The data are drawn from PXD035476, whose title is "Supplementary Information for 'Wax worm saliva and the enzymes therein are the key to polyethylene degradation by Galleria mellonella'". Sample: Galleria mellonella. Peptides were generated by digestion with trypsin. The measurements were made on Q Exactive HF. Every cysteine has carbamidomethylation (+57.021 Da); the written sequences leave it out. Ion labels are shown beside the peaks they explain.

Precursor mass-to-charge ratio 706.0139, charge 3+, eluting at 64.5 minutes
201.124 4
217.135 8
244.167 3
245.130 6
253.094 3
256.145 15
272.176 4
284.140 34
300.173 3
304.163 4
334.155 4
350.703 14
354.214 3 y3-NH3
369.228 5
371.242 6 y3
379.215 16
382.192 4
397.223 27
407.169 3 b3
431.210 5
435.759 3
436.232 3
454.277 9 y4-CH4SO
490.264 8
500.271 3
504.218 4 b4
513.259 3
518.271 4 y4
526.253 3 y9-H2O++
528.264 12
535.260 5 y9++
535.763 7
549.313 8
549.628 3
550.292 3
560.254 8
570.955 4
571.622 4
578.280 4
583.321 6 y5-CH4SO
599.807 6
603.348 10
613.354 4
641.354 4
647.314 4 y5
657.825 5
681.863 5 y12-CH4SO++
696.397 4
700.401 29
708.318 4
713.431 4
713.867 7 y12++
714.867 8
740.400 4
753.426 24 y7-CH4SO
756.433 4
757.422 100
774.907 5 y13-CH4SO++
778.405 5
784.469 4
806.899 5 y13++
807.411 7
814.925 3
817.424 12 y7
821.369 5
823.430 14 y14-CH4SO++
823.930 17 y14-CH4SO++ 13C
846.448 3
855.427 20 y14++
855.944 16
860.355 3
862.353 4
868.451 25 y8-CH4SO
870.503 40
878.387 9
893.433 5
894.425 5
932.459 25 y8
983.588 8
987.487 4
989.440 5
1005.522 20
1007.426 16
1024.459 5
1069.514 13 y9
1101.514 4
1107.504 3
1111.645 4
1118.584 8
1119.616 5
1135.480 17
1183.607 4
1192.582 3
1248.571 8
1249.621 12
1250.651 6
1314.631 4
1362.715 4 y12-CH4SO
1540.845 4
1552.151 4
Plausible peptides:
1. GYWPWLMLHN[Deamidated]GIEM[Oxidation]PVR - fairly confident, 90%
Modified residues: deamidation on N10 and oxidation on M14 | Elemental formula: C99H142N24O24S2 | Theoretical neutral mass: 2115.0070 Da | Error: +6.1 ppm | Taxon: Galleria mellonella